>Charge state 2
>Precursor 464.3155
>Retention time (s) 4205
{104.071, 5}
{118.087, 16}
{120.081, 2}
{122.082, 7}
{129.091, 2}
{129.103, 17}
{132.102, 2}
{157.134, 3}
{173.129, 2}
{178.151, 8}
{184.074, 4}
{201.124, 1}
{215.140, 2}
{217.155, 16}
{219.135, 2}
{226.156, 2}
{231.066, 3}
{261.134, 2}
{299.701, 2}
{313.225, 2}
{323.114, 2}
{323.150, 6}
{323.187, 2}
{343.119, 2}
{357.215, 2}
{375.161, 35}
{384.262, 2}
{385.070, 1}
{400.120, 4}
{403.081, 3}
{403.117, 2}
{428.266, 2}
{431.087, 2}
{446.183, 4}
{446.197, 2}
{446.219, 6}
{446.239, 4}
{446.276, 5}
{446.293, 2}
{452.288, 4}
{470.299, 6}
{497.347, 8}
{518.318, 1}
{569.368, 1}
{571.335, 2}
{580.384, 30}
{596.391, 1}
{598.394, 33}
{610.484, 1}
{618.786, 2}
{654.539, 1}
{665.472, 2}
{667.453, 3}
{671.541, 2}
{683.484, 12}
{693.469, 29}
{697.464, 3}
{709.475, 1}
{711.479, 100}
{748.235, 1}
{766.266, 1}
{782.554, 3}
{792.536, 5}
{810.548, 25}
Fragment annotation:
| m/z | ion |
|---|---|
| 118.087 | y1 |
| 217.155 | y2 |
| 313.225 | b3 |
| 384.262 | b4 |
| 497.347 | b5 |
| 598.394 | b6 |
| 299.701 | b6++ |
| 711.479 | b7 |
| 810.548 | b8 |
| 580.384 | b6-H2O |
| 693.469 | b7-H2O |
| 792.536 | b8-H2O |
| 683.484 | a7 |
| 782.554 | a8 |
| 215.140 | internal LT |
| 357.215 | internal AALT |
What it could be:
  KLAALTLVV - 99%
Modifications: none
Formula: C44H82N10O11
Monoisotopic mass: 926.6165 Da
Explained intensity: 62%
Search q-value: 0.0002
Protein: Surfeit locus protein 4 (SURF4, O15260)
Species: Homo sapiens
Neutral mass: 926.616 Da
Stretches of unproven order: K1-A3

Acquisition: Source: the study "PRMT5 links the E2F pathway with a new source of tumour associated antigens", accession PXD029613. Sample from Homo sapiens. Sample conditions: strain: HCT116; material: colon cancer cells. Take into account that no protease digestion was applied to these peptides. Instrument: Orbitrap Fusion Lumos.